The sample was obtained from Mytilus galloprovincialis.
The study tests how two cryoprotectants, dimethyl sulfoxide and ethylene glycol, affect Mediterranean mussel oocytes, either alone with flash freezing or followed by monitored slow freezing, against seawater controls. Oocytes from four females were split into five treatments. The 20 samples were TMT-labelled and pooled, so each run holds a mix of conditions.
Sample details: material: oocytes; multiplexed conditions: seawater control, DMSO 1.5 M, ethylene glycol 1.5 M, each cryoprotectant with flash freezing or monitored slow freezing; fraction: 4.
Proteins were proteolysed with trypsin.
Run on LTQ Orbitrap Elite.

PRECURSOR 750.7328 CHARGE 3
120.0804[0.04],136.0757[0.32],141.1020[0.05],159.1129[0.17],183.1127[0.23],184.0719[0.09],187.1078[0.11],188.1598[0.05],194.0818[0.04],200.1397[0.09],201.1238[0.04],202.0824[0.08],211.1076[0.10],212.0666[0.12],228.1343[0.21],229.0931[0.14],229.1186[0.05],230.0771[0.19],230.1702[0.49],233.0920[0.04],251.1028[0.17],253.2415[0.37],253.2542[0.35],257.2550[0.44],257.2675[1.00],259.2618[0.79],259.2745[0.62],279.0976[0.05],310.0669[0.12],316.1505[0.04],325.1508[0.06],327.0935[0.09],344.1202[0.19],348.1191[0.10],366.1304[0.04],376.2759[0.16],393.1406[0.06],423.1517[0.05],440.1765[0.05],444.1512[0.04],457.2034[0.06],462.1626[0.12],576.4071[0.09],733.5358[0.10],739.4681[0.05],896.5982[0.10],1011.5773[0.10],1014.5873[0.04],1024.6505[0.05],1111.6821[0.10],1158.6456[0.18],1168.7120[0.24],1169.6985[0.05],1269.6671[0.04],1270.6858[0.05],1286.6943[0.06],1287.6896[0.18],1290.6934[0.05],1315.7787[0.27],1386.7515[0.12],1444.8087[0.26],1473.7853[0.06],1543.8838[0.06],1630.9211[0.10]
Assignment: LNNDYSVEFGSQYK(tmt)K(tmt)
How sure: secure, 99%
Mass error: +1.4 ppm
Bonds covered: 12 of 14
Precursor neutral mass: 2249.177 Da
Matched peaks: 230.1702 -> whole tag, 136.0757 -> immonium Y, 1315.7787 -> y7, 1444.8087 -> y8, 1168.7120 -> y6, 228.1343 -> b2, 344.1202 -> int. NND, 376.2759 -> y1, 1630.9211 -> y10, 896.5982 -> y3, 1111.6821 -> y5, 211.1076 -> b2-NH3, 733.5358 -> y2, 348.1191 -> int. DYS-H2O, 200.1397 -> a2, 325.1508 -> b3-NH3, 1543.8838 -> y9, 393.1406 -> int. NDY, 457.2034 -> b4, 1024.6505 -> y4, 440.1765 -> b4-NH3, 120.0804 -> immonium F, 366.1304 -> int. DYS, 316.1505 -> int. SVE